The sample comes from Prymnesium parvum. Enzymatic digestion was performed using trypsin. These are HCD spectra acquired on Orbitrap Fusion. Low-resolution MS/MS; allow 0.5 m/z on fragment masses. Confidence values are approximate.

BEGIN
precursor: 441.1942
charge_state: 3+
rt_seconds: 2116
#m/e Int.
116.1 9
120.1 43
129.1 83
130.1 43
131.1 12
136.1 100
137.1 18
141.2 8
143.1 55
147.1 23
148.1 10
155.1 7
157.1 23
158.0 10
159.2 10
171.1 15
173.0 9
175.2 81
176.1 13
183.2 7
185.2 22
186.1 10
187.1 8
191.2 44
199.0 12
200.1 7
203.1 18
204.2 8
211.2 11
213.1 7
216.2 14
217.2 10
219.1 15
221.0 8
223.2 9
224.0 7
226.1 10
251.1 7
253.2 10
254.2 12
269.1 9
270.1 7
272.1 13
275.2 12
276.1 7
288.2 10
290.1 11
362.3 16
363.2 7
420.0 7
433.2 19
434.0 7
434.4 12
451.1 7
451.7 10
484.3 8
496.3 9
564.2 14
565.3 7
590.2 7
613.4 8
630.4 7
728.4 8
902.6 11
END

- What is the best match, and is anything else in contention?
  DSSMSSYMASKK
Confidence in the match: 99%
Not ruled out: n/a

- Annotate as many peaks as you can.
  129.1 [y1-H2O], 136.1 [Imm-Y], 147.1 [y1], 175.2 [a2], 203.1 [b2], 272.1 [b3-H2O or y7 3+], 275.2 [y2], 290.1 [b3], 362.3 [y3], 433.2 [y4], 451.7 [y8 2+], 564.2 [y5]

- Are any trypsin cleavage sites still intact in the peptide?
  The missed-cleavage count is 1, with no cut after K11.

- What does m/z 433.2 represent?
  m/z 433.2 is due to y4, that is, the last 4 residues (ASKK), charge 1+.